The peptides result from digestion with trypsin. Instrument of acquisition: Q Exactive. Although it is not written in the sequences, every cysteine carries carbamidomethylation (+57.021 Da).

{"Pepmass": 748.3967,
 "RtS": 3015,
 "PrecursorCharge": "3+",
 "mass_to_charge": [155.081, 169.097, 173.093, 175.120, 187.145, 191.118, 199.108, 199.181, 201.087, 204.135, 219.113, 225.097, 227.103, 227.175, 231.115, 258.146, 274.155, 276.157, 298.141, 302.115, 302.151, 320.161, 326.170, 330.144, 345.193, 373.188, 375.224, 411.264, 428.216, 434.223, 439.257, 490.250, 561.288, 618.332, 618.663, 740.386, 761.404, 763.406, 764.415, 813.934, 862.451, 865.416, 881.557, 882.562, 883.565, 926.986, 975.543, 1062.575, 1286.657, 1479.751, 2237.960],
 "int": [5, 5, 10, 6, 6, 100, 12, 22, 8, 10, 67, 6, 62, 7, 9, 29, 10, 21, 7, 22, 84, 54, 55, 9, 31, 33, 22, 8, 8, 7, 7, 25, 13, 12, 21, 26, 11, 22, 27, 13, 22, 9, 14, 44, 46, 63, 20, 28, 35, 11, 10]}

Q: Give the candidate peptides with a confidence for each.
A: AFTAPEVLQSHSLTSLADVEK - 99%

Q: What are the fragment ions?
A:
191.118 → a2
302.151 → b3-18
219.113 → b2
926.986 → y17^2
227.103 → PE internal
326.170 → PEV internal
320.161 → b3
1286.657 → y12
373.188 → b4-18
258.146 → y2-18
1062.575 → y10
490.250 → y4
862.451 → y8
375.224 → y3
276.157 → y2
975.543 → y9
813.934 → y15^2
561.288 → y5
199.108 → PE-28 internal
761.404 → y7
173.093 → TA internal
439.257 → PEVL internal
298.141 → APE internal
225.097 → SH internal
169.097 → AP internal
155.081 → TA-18 internal

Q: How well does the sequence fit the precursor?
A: m/z (calc) = 748.3900; error = +9.0 ppm.